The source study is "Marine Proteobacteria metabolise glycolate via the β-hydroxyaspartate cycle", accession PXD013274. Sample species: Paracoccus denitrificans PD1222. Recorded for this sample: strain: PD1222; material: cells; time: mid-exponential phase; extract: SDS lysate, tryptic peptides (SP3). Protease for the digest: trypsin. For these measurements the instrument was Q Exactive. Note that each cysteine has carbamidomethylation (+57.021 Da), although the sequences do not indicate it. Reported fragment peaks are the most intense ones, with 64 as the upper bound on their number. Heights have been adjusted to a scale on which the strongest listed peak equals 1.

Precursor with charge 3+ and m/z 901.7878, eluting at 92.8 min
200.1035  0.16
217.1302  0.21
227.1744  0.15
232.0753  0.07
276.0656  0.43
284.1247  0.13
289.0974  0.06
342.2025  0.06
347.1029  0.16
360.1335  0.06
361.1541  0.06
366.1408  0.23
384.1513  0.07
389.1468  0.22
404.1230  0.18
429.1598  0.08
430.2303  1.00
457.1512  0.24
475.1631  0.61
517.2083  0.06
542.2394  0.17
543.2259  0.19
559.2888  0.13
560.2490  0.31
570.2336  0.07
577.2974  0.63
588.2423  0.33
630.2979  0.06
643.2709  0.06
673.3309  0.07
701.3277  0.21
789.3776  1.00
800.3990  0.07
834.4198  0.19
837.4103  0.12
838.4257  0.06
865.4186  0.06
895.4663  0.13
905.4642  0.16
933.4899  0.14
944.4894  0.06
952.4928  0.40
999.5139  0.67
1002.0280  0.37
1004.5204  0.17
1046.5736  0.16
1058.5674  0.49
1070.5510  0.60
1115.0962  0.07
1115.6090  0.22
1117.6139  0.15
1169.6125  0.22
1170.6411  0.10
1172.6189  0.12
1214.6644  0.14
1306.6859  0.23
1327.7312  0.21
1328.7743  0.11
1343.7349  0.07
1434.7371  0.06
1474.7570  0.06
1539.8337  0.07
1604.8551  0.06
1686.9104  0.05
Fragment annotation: {"b3": 200.1035, "int IL": 227.1744, "int AC": 232.0753, "int CD": 276.0656, "int PGE": 284.1247, "int GAC": 289.0974, "int DIL": 342.2025, "int ACD": 347.1029, "b4": 360.1335, "int CDI": 389.1468, "int GACD": 404.1230, "y4": 430.2303, "b5-H2O": 457.1512, "b5": 475.1631, "y5-H2O": 559.2888, "a6": 560.2490, "b6-H2O": 570.2336, "y5": 577.2974, "b6": 588.2423, "int PDFPGE": 643.2709, "a7": 673.3309, "b7": 701.3277, "y7": 789.3776, "b8": 800.3990, "y17²⁺": 895.4663, "y18²⁺": 952.4928, "y9": 999.5139, "y19²⁺": 1002.0280, "y20²⁺": 1058.5674, "y10": 1070.5510, "y21²⁺": 1115.0962, "y11": 1169.6125, "y22²⁺": 1172.6189, "y12": 1306.6859, "y13": 1434.7371, "y15": 1604.8551}
Best hit: AGACDILVNNAGIQHVAPIPDFPGEK
How sure: secure
Formula: C119H187N33O37S
Precursor mass error: -2.6 ppm
Backbone bonds with an ion: 16 of 25
Source protein: 3-hydroxybutyrate dehydrogenase (Pden_0932, A1B0J9)
Protein positions: 81-106
Order not shown by the fragments: A1-A3, N10-A11, G12-I13, P18-I19, P20-D21, P23-K26